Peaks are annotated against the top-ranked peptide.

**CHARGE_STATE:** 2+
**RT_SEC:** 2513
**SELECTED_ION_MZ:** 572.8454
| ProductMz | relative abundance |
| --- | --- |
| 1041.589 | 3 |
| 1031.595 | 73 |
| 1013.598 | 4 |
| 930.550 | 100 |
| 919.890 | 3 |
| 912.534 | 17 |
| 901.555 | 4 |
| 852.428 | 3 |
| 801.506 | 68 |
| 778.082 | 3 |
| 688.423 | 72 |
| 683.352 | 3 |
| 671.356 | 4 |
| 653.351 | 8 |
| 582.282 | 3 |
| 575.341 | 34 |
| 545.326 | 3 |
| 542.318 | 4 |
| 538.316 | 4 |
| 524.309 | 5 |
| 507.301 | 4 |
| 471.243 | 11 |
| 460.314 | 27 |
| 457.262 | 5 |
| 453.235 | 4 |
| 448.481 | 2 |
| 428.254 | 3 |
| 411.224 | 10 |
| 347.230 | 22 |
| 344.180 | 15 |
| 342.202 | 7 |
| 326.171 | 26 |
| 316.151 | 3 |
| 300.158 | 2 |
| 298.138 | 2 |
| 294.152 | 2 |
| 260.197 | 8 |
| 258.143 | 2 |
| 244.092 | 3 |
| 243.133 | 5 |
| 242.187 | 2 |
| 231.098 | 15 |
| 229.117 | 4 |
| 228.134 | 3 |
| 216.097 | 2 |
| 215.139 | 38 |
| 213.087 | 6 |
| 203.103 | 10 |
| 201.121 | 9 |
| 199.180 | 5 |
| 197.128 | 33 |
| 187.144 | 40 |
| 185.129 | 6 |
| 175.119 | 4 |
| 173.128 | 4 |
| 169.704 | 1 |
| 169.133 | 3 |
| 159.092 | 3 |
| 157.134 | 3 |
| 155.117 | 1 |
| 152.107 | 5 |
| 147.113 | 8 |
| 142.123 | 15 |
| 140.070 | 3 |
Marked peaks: y1 (147.113), int LS-CO (173.128), a2 (187.144), b2-H2O (197.128), int LS (201.121), int TE-CO (203.103), int TE-H2O (213.087), b2 (215.139), int ID (229.117), int TE (231.098), y2-H2O (242.187), int EI (243.133), y2 (260.197), int DLS-H2O (298.138), int DLS (316.151), b3-H2O (326.171), int IID (342.202), b3 (344.180), y3 (347.230), b4 (457.262), y4 (460.314), int EIID (471.243), y9-H2O++ (507.301), y5 (575.341), y6 (688.423), y7 (801.506), y8-H2O (912.534), y8 (930.550), y9 (1031.595)
Best candidate: ITEIIDLSIK
Confidence: 99%
Close rivals: n/a
Modified residues: none | Elemental formula: C52H93N11O17 | Precursor mass error: +1.0 ppm | Share of listed intensity explained: 83% | Cleavages seen: 9 of 9 | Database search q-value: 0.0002 | Order not fixed by the main ion series: none

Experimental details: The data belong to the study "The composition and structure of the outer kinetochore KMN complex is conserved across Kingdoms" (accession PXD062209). This sample is of Arabidopsis thaliana origin. For digestion, trypsin was used. Instrument used: Q Exactive.